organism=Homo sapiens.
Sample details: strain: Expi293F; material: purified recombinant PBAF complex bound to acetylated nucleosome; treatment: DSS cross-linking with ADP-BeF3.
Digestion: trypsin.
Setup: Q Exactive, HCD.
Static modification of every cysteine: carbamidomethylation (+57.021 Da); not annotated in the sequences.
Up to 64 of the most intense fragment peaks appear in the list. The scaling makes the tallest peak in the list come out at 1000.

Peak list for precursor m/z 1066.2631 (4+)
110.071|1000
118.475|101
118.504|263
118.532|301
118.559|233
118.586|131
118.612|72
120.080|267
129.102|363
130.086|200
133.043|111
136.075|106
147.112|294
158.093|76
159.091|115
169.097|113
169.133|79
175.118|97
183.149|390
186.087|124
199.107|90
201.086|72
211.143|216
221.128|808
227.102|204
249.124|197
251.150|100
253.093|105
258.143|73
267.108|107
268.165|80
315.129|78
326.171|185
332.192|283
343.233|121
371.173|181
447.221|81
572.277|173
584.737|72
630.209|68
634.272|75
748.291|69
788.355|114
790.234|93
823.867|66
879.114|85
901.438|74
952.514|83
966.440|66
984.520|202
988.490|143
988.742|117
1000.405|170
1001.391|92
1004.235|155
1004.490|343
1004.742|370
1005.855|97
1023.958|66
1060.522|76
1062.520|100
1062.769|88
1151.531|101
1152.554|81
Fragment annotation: 110.071 [Imm-H]; 120.080 [Imm-F]; 129.102 [y1-H2O]; 130.086 [y1-NH3]; 133.043 [Imm-C(cam)]; 147.112 [y1]; 221.128 [a2]; 249.124 [b2]; 258.143 [y2-NH3]; 268.165 [int(PAV)]; 315.129 [int(ENA)]; 326.171 [int(PEV)]; 332.192 [y3]; 371.173 [int(PLC)]; 447.221 [y4]; 748.291 [int(PLCFDD)]; 984.520 [y17++]; 1004.235 [y35++++]; 1004.490 [y35++++ iso1]; 1004.742 [y35++++ iso2]
Putative IDs:
1. TFPLCFDDHDPAVIHENASQPEVLVPIRLDM[Oxidation]EIDGQK (prob. 60%)
Precursor neutral mass: 4261.023 Da